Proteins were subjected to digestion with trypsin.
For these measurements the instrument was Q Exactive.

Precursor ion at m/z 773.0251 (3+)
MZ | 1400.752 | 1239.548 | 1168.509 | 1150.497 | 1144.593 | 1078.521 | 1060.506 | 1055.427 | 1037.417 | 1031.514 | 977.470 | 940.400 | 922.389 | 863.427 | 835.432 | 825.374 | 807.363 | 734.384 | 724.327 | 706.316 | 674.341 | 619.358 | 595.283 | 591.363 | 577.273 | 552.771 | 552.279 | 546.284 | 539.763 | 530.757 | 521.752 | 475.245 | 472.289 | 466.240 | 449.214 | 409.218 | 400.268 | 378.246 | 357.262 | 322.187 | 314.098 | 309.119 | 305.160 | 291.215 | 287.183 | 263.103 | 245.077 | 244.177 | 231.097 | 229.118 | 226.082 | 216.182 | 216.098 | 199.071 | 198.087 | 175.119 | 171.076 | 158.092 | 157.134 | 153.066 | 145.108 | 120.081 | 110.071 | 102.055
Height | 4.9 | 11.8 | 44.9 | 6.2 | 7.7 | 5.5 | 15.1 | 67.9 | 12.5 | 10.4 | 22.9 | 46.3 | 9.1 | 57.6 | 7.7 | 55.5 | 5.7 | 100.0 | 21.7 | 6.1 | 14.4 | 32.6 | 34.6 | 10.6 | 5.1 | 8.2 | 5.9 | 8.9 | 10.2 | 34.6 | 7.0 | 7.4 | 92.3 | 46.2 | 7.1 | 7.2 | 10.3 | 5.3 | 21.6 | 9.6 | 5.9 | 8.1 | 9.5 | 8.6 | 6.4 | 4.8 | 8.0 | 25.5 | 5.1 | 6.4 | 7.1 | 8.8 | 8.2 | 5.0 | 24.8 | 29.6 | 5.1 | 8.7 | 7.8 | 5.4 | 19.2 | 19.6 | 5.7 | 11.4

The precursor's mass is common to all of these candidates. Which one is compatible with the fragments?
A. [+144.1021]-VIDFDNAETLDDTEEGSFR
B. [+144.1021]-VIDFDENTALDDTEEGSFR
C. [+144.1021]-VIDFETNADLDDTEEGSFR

Pick B, [+144.1021]-VIDFDENTALDDTEEGSFR. Matching the b and y ions to the spectrum gives 15 for A, 19 for B and 14 for C.

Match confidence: almost certain
Interpreted peaks: 102.055 (Imm-E) | 120.081 (Imm-F) | 145.108 (intact tag) | 158.092 (y_1-NH3) | 175.119 (y_1) | 198.087 (internal NT-H2O) | 216.098 (internal NT) | 216.182 (a_1) | 229.118 (internal ID) | 231.097 (internal TE) | 244.177 (b_1) | 245.077 (internal DE) | 263.103 (internal DF) | 305.160 (y_2-NH3) | 322.187 (y_2) | 357.262 (b_2) | 409.218 (y_3) | 449.214 (y_4-NH3) | 466.240 (y_4) | 472.289 (b_3) | 577.273 (y_5-H2O) | 591.363 (a_4) | 595.283 (y_5) | 619.358 (b_4) | 706.316 (y_6-H2O) | 724.327 (y_6) | 734.384 (b_5) | 807.363 (y_7-H2O) | 825.374 (y_7) | 835.432 (a_6) | 863.427 (b_6) | 922.389 (y_8-H2O) | 940.400 (y_8) | 977.470 (b_7) | 1037.417 (y_9-H2O) | 1055.427 (y_9) | 1060.506 (b_8-H2O) | 1078.521 (b_8) | 1150.497 (y_10-H2O) | 1168.509 (y_10) | 1239.548 (y_11)